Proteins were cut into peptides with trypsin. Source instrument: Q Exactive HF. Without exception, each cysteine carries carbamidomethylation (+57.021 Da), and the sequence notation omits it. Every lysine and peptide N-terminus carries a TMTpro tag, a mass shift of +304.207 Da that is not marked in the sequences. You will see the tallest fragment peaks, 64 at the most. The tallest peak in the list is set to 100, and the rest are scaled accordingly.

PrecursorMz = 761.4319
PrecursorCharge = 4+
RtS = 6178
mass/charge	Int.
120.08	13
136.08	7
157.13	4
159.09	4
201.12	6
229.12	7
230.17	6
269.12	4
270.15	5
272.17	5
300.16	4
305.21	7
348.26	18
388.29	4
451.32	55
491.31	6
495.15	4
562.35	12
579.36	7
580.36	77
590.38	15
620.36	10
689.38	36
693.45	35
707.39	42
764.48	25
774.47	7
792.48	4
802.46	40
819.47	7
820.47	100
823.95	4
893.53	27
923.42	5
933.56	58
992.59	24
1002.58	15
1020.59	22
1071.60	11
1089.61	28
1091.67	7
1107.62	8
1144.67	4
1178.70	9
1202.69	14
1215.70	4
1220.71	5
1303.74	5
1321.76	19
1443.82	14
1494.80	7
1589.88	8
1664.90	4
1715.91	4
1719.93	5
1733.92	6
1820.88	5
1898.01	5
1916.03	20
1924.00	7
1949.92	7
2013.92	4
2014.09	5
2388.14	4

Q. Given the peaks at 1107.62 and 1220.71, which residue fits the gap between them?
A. The distance between the peaks is 113.09, which fits the residue mass of leucine or isoleucine (L/I), 113.08.

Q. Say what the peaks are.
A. y1+ 451.32, y2+ 580.36, y3+ 693.45, y4+ 764.48, y5+ 893.53, y6+ 992.59, y7+ 1091.67, y8+ 1178.70, b3+ 620.36, b4+ 707.39, b5+ 820.47, b6+ 933.56, b7+ 1020.59, b8+ 1107.62, b9+ 1220.71, b10+ 1321.76, b14+ 1664.90, y2-H2O+ 562.35, b4-H2O+ 689.38, b5-H2O+ 802.46, b7-H2O+ 1002.58, b8-H2O+ 1089.61, b9-H2O+ 1202.69, b10-H2O+ 1303.74, b13-H2O+ 1589.88, b15-H2O+ 1733.92, a5+ 792.48, int SL 201.12, int VE 229.12, int VEA 300.16, intact tag 305.21

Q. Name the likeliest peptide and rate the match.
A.
  DSLSLISSLTGTQGSLSVVEAIEK (99%)